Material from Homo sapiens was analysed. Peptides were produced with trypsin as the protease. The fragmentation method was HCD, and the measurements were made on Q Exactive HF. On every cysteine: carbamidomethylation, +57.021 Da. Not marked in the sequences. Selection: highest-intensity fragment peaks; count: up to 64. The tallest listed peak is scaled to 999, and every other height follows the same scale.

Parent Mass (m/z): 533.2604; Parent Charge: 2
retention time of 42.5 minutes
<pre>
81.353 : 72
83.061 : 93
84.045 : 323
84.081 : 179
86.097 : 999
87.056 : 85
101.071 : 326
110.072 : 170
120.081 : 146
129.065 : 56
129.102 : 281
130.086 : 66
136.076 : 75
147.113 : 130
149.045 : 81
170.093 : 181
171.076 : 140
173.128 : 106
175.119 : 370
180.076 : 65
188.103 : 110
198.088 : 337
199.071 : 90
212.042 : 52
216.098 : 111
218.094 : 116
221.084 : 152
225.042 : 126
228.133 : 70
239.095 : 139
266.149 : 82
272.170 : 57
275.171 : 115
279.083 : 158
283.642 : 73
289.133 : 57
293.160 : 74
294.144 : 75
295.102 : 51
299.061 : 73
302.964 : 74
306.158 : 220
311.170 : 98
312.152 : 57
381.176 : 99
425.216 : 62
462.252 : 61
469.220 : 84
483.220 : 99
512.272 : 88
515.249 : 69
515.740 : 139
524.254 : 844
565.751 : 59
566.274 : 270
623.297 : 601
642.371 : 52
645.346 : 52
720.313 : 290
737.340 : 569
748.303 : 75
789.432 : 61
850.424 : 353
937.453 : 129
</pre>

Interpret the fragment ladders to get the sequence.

Precursor: m/z 533.2604; charge: 2+; neutral mass: 1064.506 Da.

With water plus a proton (19.018) as the starting point, the y ladder from the C-terminus reads:
y1 175.119: +156.101 = R
y2 306.158: +131.039 = M
y3 469.220: +163.062 = Y
y4 566.274: +97.054 = P
y5 623.297: +57.023 = G
y6 737.340: +114.043 = N
y7 850.424: +113.084 = L/I
y8 937.453: +87.029 = S
Taking the last y ion from MH+ leaves 128.06 = Q

Record: peptide QSLNGPYMR, matched; mass 1064.507 Da, calculated. These steps cannot tell L from I.

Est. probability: 99%
Explained peaks: 84.05 = Imm-Q-NH3 | 86.10 = Imm-L/I | 87.06 = Imm-N | 101.07 = a1 | 136.08 = Imm-Y | 175.12 = y1 | 188.10 = a2 | 198.09 = b2-H2O | 199.07 = b2-NH3 | 216.10 = b2 | 228.13 = internal LN | 283.64 = y4++ | 289.13 = y2-NH3 | 306.16 = y2 | 311.17 = b3-H2O | 312.15 = y5++ | 425.22 = b4-H2O | 469.22 = y3 | 483.22 = b5-NH3 | 524.25 = prec-H2O++ | 566.27 = y4 | 623.30 = y5 | 720.31 = y6-NH3 | 737.34 = y6 | 850.42 = y7 | 937.45 = y8